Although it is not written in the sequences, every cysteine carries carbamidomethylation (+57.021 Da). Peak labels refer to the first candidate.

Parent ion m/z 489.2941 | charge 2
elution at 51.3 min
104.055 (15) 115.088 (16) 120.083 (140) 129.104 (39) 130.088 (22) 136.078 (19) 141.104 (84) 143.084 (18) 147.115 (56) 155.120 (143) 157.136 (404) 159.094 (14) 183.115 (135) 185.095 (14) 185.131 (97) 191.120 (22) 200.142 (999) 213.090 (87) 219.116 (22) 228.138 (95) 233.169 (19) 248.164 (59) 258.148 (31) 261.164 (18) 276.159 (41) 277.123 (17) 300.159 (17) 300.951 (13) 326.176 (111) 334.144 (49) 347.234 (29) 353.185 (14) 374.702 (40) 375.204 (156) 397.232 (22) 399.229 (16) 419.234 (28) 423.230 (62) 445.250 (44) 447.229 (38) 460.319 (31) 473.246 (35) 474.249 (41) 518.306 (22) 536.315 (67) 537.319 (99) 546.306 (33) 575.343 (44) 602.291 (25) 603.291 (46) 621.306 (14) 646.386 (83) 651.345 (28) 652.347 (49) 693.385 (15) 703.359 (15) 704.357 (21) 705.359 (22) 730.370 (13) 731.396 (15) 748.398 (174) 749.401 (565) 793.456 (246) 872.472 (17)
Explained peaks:
120.083  F immonium
129.104  y1-H2O
130.088  y1-NH3
147.115  y1
157.136  a2
185.131  b2
248.164  y2
300.159  internal-ADL
334.144  internal-FAD
347.234  y3
397.232  y7 2+
399.229  internal-ADLV
447.229  internal-IFAD
460.319  y4
575.343  y5
646.386  y6
793.456  y7
Peptide matches:
* AIFADLVTK 0.99
Molecular formula: C46H76N10O13
Error: +14.6 ppm
Intensity explained: 28%
Species: Brochothrix thermosphacta
Residues whose order the peaks leave open: A1-I2

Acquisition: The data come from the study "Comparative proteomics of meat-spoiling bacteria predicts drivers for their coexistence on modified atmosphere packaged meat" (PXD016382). Sample conditions: material: bacterial cells; medium: meat simulation medium; time: exponential growth phase. Digestion: trypsin. The instrument in this experiment was Q Exactive HF-X; ions were fragmented by HCD.